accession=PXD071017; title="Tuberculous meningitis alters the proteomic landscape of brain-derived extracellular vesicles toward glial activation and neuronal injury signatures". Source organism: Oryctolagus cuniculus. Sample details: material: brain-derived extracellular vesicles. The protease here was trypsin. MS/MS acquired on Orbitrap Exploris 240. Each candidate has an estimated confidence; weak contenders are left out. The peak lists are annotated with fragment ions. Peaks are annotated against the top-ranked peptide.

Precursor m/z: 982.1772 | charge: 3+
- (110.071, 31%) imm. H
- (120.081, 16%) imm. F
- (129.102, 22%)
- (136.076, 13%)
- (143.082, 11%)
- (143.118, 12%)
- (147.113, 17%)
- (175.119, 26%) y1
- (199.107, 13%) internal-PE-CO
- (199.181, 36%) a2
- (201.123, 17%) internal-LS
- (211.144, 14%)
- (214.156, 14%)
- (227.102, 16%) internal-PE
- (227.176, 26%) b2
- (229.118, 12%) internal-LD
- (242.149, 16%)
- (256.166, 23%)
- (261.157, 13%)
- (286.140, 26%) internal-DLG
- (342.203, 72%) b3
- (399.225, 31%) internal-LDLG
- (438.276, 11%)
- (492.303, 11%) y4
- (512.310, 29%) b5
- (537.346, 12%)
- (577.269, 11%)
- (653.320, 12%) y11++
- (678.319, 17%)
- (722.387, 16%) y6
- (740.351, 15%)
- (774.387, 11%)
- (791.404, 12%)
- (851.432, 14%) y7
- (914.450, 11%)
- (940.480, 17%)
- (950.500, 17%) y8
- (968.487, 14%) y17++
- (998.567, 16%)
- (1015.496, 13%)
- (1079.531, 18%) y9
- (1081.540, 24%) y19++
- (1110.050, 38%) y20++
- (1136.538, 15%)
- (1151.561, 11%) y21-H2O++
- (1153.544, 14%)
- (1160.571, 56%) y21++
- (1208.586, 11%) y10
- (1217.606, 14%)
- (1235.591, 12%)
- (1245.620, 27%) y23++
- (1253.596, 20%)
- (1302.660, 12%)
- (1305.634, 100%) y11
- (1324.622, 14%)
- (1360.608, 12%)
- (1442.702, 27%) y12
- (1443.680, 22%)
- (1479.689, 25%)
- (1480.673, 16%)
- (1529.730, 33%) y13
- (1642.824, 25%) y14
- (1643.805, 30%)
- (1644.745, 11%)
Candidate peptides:
* LLDLGITGPEGHVLSHPEEVETEAVFR, 99%
PTMs: none; Elemental formula: C131H206N34O43; Calculated mass: 2943.4978 Da; Mass error: +4.1 ppm; Share of listed intensity explained: 61%; Bond coverage: 19 of 26; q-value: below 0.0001; From protein: Dihydropyrimidinase like 4 (DPYSL4, G1TQI2); Species: Oryctolagus cuniculus; Stretches of unproven order: P9-E10, G11-V13, T22-E23, A24-F26
Probably co-isolated: AALAGGTTM[Oxidation]IIDHVVPEPESSLTEAYEK (3+), giving b2 at 143.082, y1 at 147.113, b3 at 256.166, y6 at 740.351, y11 at 1253.596, y13 at 1479.689